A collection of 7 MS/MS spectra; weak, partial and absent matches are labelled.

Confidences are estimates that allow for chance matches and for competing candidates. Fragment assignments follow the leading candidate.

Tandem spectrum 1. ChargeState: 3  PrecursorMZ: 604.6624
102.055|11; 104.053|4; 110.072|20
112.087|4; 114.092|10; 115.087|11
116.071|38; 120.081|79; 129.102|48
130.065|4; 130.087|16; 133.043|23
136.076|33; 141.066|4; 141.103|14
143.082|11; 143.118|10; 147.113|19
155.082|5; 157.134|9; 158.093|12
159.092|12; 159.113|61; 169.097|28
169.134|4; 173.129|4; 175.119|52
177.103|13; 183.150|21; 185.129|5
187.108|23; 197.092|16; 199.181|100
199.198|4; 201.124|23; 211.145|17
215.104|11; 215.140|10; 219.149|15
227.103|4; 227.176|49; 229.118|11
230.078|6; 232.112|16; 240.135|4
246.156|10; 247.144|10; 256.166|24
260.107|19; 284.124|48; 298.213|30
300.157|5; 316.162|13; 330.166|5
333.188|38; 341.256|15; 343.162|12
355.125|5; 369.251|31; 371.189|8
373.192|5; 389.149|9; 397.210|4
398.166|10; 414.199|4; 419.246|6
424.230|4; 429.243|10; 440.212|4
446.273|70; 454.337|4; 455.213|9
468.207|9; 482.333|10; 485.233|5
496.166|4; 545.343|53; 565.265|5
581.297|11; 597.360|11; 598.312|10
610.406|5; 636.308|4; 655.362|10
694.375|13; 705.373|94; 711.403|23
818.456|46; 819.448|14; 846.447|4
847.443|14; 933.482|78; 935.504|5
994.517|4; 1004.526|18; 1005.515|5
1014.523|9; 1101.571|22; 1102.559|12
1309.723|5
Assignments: 175.119: y_1 +R, 246.156: y_2 +A, 333.188: y_3 +S, 446.273: y_4 +I, 545.343: y_5 +V, 705.373: y_6 +C(+57.02), 818.456: y_7 +I, 933.482: y_8 +D, 1004.526: y_9 +A, 1101.571: y_10 +P, 227.176: b_2 +II, 298.213: b_3 +A, 369.251: b_4 +A, 482.333: b_5 +I, 597.360: b_6 +D, 711.403: b_7 +N, 994.517: b_10 +PAD, 158.093: y_1-NH3, 316.162: y_3-NH3, 429.243: y_4-NH3, 694.375: b_7-NH3, 199.181: a_2, 341.256: a_4, 454.337: a_5, 115.087: int(AA-CO), 141.103: int(PA-CO), 143.082: int(AA), 157.134: int(IA-CO), 169.097: int(PA), 173.129: int(IS-CO), 185.129: int(IA), 201.124: int(IS), 229.118: int(ID), 230.078: int(DN), 232.112: int(C(+57.02)V-CO), 256.166: int(IAA), 260.107: int(C(+57.02)V), 284.124: int(PAD), 300.157: int(AID), 343.162: int(IDN), 373.192: int(IC(+57.02)V), 389.149: int(DIC(+57.02)), 397.210: int(PADI), 398.166: int(DNPA), 414.199: int(AIDN), 440.212: int(IDNP), 112.087: imm(R-NH3), 133.043: imm(C(cam))
Interpretation: IIAAIDNPADIC(+57.02)VISAR
Posterior probability: 0.99
Modifications: carbamidomethylation on C12
Share of listed intensity explained: 62%
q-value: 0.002
Stretches of unproven order: none

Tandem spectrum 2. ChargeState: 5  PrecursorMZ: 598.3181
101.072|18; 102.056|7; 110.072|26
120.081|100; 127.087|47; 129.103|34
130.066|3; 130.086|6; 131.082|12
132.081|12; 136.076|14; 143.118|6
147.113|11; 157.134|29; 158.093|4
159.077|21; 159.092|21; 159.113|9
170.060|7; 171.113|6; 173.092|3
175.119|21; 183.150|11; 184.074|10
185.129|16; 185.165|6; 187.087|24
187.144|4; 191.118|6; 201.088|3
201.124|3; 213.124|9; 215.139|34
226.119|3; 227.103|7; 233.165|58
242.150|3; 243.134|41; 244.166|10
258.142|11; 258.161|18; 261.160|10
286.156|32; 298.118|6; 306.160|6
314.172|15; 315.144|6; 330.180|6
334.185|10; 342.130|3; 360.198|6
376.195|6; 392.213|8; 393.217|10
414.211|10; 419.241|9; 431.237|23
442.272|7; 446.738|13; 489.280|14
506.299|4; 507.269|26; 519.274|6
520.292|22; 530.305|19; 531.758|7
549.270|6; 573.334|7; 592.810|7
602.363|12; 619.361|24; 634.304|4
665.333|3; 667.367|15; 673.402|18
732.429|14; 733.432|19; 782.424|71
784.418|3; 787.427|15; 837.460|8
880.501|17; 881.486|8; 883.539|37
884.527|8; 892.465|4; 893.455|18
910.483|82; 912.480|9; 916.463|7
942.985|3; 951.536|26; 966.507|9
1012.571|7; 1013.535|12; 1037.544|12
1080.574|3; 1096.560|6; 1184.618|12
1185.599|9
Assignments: 175.119: y_1 +R, 360.198: y_3 +GQ, 431.237: y_4 +A, 530.305: y_5 +V, 667.367: y_6 +H, 334.185: y_6++, 837.460: y_8 +GL, 419.241: y_8++, 966.507: y_9 +E, 1037.544: y_10 +A, 519.274: y_10++, 1184.618: y_11 +F, 592.810: y_11++, 261.160: b_2 +FI, 158.093: y_1-NH3, 286.156: y_2-NH3, 414.211: y_4-NH3, 330.180: b_3-H2O, 892.465: b_18-H2O++, 233.165: a_2, 101.072: imm(Q), 102.056: imm(E), 110.072: imm(H), 120.081: imm(F)
Interpretation: FISAVLGDNGKGSNVDKVFAEGLHVAGQR via the M+2 peak
Posterior probability: 0.55
Could also be: FISAVLGDNGKGSN(+0.98)VDKVFAEGLHVAGQR via the M+1 peak (0.20); FISAVLGDN(+0.98)GKGSNVDKVFAEGLHVAGQR via the M+1 peak (0.15)

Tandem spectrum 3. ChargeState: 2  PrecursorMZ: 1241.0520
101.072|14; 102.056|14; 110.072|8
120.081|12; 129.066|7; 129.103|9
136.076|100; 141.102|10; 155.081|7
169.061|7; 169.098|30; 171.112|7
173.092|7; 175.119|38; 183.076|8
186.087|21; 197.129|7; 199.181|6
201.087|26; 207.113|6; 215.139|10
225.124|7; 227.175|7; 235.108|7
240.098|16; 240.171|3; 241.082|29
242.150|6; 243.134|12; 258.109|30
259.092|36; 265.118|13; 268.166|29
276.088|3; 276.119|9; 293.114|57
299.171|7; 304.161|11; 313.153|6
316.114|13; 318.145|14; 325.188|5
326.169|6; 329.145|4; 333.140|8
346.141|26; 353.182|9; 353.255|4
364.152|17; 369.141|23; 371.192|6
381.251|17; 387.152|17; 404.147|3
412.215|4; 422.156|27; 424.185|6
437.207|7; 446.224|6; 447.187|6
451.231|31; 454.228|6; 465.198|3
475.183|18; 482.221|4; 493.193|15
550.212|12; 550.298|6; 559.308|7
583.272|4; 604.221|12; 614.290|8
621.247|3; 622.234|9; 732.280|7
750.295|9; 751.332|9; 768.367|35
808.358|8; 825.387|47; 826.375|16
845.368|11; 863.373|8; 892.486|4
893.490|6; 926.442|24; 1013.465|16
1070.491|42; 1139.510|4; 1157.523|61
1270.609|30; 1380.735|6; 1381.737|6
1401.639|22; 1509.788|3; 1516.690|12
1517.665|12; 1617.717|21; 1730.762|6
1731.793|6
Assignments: 175.119: y_1 +R, 304.161: y_2 +E, 451.231: y_3 +F, 614.290: y_4 +Y, 768.367: y_6 +PG, 825.387: y_7 +G, 926.442: y_8 +T, 1013.465: y_9 +S, 1070.491: y_10 +G, 1157.523: y_11 +S, 1270.609: y_12 +L, 1401.639: y_13 +M, 1516.690: y_14 +D, 1617.717: y_15 +T, 201.087: b_2 +EA, 364.152: b_3 +Y, 493.193: b_4 +E, 622.234: b_5 +E, 750.295: b_6 +Q, 863.373: b_7 +L, 751.332: y_6-NH3, 808.358: y_7-NH3, 1139.510: y_11-H2O, 183.076: b_2-H2O, 346.141: b_3-H2O, 475.183: b_4-H2O, 604.221: b_5-H2O, 732.280: b_6-H2O, 845.368: b_7-H2O, 102.056: a_1, 173.092: a_2, 465.198: a_4, 155.081: int(GP), 197.129: int(LT-H2O), 207.113: int(AY-CO), 215.139: int(LT), 235.108: int(AY), 240.098: int(EQ-H2O), 241.082: int(EE-H2O), 242.150: int(QL), 258.109: int(EQ), 259.092: int(EE), 265.118: int(YE-CO), 293.114: int(YE), 313.153: int(TGPG), 318.145: int(PGY), 333.140: int(SGST), 353.182: int(EQL-H2O), 369.141: int(EEQ-H2O), 371.192: int(EQL), 387.152: int(EEQ), 404.147: int(YEE-H2O), 422.156: int(YEE), 550.212: int(YEEQ), 101.072: imm(Q), 120.081: imm(F), 136.076: imm(Y)
Interpretation: EAYEEQLTDMLSGSTGPGYFER via the M+1 peak
Posterior probability: 0.99
Modifications: none
Share of listed intensity explained: 75%
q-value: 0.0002
Stretches of unproven order: E1-A2, P17-G18

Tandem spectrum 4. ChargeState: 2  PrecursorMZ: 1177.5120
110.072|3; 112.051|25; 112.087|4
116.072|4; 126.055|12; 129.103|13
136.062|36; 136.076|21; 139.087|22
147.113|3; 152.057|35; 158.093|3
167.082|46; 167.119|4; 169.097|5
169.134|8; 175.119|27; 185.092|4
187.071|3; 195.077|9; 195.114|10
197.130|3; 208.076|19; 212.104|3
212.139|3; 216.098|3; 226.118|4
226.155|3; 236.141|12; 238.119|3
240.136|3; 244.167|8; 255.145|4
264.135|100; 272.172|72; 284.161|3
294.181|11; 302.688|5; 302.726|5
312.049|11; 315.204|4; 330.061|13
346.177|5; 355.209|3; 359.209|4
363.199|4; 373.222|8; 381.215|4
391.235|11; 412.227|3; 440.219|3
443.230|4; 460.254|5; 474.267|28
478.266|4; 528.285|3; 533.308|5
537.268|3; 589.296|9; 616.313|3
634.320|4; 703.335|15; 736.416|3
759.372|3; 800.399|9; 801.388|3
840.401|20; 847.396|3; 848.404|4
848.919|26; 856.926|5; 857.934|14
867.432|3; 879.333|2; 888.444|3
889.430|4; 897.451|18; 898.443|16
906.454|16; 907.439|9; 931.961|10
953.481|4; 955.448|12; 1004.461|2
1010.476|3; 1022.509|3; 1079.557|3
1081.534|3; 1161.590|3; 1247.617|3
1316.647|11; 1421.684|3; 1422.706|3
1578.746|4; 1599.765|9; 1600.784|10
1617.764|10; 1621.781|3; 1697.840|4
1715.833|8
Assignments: 175.119: y_1 +R, 272.172: y_2 +P, 373.222: y_3 +T, 474.267: y_4 +T, 589.296: y_5 +D, 703.335: y_6 +N, 840.401: y_7 +H, 953.481: y_8 +L, 1081.534: y_9 +Q, 955.448: y_17++, 158.093: y_1-NH3, 255.145: y_2-NH3, 355.209: y_3-H2O, 1247.617: y_11-H3PO4, 1421.684: y_13-H3PO4, 857.934: y_16-H3PO4++, 906.454: y_17-H3PO4++, 346.177: b_3-H3PO4, 443.230: b_4-H3PO4, 736.416: b_7-H3PO4, 284.161: int(PVS), 294.181: int(PPV), 381.215: int(PPVS), 391.235: int(PPPV), 478.266: int(PPPVS), 110.072: imm(H), 112.087: imm(R-NH3), 136.076: imm(Y)
Interpretation: IYS(+79.97)PPPVSSS(+79.97)PQLHNDTTPR via the M+1 peak
Posterior probability: 0.75
Could also be: IYS(+79.97)PPPVSS(+79.97)SPQLHNDTTPR via the M+1 peak (0.15); IYS(+79.97)PPPVS(+79.97)SSPQLHNDTTPR via the M+1 peak (0.05)

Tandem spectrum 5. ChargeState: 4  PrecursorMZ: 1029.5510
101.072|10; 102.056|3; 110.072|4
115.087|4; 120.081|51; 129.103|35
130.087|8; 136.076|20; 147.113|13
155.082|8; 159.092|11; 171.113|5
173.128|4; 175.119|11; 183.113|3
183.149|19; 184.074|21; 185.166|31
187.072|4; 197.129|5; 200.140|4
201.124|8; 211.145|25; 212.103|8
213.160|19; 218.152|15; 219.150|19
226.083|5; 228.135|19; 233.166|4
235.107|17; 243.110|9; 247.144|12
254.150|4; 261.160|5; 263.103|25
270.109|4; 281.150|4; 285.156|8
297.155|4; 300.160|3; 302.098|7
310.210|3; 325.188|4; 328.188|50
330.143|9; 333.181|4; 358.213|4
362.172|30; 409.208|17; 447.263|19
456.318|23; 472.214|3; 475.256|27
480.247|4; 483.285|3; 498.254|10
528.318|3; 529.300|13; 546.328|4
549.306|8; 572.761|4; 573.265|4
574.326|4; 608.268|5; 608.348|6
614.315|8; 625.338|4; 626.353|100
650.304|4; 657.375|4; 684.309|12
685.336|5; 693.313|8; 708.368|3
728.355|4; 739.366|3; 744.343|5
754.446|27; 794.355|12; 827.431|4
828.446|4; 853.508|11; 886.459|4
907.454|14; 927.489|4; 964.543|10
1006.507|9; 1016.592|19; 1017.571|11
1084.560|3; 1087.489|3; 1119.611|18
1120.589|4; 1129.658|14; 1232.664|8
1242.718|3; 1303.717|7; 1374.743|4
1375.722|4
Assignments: 147.113: y_1 +K, 218.152: y_2 +A, 333.181: y_3 +D, 529.300: y_5 +PV, 626.353: y_6 +P, 754.446: y_7 +K, 853.508: y_8 +V, 1016.592: y_9 +Y, 1129.658: y_10 +L, 657.375: y_18+++, 213.160: b_2 +LV, 328.188: b_3 +D, 475.256: b_4 +F, 574.326: b_5 +V, 129.103: y_1-H2O, 130.087: y_1-NH3, 200.140: y_2-H2O, 201.124: y_2-NH3, 608.348: y_6-H2O, 828.446: y_15-NH3++, 1120.589: b_21-NH3++, 185.166: a_2, 447.263: a_4, 546.328: a_5, 171.113: int(GL), 183.149: int(PL-CO), 187.072: int(AD), 197.129: int(PV), 211.145: int(PL), 219.150: int(FV-CO), 228.135: int(VQ), 233.166: int(LF-CO), 235.107: int(DF-CO), 243.110: int(QN), 247.144: int(FV), 261.160: int(LF), 263.103: int(DF), 285.156: int(GLN), 302.098: int(DAD), 330.143: int(QNS), 358.213: int(PLF), 362.172: int(VDF), 409.208: int(PPVD), 480.247: int(PPVDA), 528.318: int(PLFGL), 101.072: imm(Q), 102.056: imm(E), 120.081: imm(F), 136.076: imm(Y)
Interpretation: LVDFVQNSPLFGLNVADADKIAIDADEILYVKPPVDAK via the M+2 peak
Posterior probability: 0.50
Could also be: LVDFVQN(+0.98)SPLFGLNVADADKIAIDADEILYVKPPVDAK via the M+1 peak (0.25); LVDFVQNSPLFGLN(+0.98)VADADKIAIDADEILYVKPPVDAK via the M+1 peak (0.10)

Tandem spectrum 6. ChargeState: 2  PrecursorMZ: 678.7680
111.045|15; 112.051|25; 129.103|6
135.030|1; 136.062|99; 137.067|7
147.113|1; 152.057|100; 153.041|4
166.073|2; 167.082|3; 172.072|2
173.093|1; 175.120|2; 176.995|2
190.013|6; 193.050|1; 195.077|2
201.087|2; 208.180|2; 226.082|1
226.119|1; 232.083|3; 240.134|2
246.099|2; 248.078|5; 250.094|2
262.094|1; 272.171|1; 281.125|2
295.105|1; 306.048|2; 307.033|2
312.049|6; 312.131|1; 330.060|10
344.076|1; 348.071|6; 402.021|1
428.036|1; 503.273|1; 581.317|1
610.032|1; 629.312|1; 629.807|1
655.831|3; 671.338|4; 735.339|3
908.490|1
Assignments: 147.113: y_1 +K, 735.339: y_6, 172.072: b_2 +NG, 129.103: y_1-H2O, 671.338: y_6-CH4SO, 226.082: b_3-NH3, 312.131: b_4-H3PO4
Interpretation: NGAS(+79.97)PNPSEQM(+15.99)K via the M+1 peak
Posterior probability: 0.55

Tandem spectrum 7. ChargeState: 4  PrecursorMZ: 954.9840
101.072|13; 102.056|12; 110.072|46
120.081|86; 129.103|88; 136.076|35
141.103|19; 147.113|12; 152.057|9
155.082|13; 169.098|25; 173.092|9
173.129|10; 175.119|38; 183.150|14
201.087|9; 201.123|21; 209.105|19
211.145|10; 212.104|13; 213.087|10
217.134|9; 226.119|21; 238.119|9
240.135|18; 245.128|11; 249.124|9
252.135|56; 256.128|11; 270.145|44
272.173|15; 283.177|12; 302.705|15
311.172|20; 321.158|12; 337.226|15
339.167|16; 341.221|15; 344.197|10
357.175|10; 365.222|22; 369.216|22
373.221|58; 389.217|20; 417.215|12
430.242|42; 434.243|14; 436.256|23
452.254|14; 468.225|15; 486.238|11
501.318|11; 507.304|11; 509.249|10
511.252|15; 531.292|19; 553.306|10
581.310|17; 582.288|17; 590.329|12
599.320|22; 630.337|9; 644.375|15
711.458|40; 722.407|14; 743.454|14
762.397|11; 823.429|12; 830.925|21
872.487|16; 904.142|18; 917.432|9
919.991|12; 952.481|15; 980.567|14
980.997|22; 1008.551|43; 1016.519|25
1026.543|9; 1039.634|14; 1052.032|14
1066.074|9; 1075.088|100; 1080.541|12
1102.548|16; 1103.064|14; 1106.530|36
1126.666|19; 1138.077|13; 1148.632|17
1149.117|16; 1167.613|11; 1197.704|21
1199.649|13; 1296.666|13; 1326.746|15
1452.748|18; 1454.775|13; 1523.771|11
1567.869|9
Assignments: 175.119: y_1 +R, 430.242: y_4 +PGT, 531.292: y_5 +T, 644.375: y_6 +L, 743.454: y_7 +V, 872.487: y_8 +E, 1167.613: y_11 +SAH, 1296.666: y_12 +E, 1452.748: y_14 +GV, 1523.771: y_15 +A, 762.397: y_15++, 830.925: y_16++ +H, 952.481: y_19++ +GSV, 980.997: y_20++ +G, 1016.519: y_21++ +A, 1052.032: y_22++ +A, 1102.548: y_23++ +T, 1138.077: y_24++ +A, 904.142: y_29+++, 1106.530: b_10, 270.145: b_3-H3PO4, 357.175: b_4-H3PO4, 1008.551: b_10-H3PO4, 553.306: b_11-H3PO4++, 630.337: b_13-H3PO4++, 722.407: b_15-H3PO4++, 238.119: int(TPG-H2O), 252.135: int(PPG), 256.128: int(TPG), 365.222: int(LPPG), 369.216: int(LTPG), 436.256: int(PPGLA), 102.056: imm(E), 110.072: imm(H)
Interpretation: TS(+79.97)VSPTRSPLPPGLAATAAGGSVHAGVESAHEVLTPGTR via the M+1 peak
Posterior probability: 0.30
Could also be: TSVSPTRS(+79.97)PLPPGLAATAAGGSVHAGVESAHEVLTPGTR via the M+1 peak (0.30); T(+79.97)SVSPTRSPLPPGLAATAAGGSVHAGVESAHEVLTPGTR via the M+1 peak (0.20); TSVS(+79.97)PTRSPLPPGLAATAAGGSVHAGVESAHEVLTPGTR via the M+1 peak (0.15)

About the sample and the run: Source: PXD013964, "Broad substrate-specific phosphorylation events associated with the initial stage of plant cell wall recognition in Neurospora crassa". The material is from Neurospora crassa. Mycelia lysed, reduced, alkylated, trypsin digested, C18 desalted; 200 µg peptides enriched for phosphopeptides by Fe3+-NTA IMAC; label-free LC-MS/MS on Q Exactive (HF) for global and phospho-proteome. Enzyme: trypsin.